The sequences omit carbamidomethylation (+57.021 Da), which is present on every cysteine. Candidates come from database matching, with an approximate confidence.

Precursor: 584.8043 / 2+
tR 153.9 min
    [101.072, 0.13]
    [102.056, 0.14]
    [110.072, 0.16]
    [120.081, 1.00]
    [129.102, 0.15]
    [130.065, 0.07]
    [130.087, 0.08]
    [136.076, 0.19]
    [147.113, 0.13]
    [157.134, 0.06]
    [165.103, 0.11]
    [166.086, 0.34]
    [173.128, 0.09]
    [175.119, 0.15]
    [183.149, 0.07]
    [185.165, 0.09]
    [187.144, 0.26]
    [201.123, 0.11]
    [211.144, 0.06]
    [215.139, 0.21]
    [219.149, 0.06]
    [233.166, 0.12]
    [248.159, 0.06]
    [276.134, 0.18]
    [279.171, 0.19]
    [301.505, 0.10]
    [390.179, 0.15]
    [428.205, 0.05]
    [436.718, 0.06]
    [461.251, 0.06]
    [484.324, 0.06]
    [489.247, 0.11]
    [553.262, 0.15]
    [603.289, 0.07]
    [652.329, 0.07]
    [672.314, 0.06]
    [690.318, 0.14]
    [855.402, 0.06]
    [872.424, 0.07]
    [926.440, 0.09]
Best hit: FQNVNSVTLF
Conf.: medium
Other possibilities: FQNVNSVTIF (very low)
Leucine and isoleucine cannot be told apart here.
Matched peaks for the first candidate: 166.086 = y1; 279.171 = y2; 276.134 = b2; 390.179 = b3; 489.247 = b4; 603.289 = b5; 690.318 = b6; 672.314 = b6-18; 872.424 = b8-18; 461.251 = a4; 173.128 = int(VT-28); 187.144 = int(TL-28); 201.123 = int(VT); 215.139 = int(TL); 101.072 = immonium Q; 120.081 = immonium F

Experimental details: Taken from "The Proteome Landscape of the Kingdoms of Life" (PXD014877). Recorded for this sample: organism: Gallus gallus; fraction: high-pH fraction 7. The protease here was trypsin. The mass spectrometer used was Q Exactive, with HCD as the fragmentation method.